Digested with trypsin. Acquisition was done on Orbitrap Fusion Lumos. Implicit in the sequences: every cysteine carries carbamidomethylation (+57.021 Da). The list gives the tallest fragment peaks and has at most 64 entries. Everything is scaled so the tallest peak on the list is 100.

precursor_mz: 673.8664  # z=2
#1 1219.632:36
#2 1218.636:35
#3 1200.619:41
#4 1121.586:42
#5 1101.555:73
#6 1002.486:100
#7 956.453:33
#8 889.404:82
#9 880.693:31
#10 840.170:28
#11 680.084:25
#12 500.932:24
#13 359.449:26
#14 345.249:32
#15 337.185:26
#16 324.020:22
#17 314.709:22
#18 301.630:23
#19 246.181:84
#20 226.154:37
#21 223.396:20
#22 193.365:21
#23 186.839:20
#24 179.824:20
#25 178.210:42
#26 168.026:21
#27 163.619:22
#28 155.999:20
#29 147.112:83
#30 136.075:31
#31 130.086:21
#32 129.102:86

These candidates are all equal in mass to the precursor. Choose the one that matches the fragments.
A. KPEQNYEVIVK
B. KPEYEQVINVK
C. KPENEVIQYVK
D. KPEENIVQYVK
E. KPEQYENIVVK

Candidate E. Per candidate, the matched b and y ions number 8 for A, 7 for B, 7 for C, 7 for D and 10 for E.

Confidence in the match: almost certain
Interpreted peaks: y1-H2O = 129.10, y1-NH3 = 130.09, imm Y = 136.08, y1 = 147.11, b2 = 226.15, y2 = 246.18, b3-H2O = 337.19, y3 = 345.25, b7 = 889.40, b8 = 1002.49, b9 = 1101.56, y9 = 1121.59, b10 = 1200.62, y10 = 1218.64, y10 iso1 = 1219.63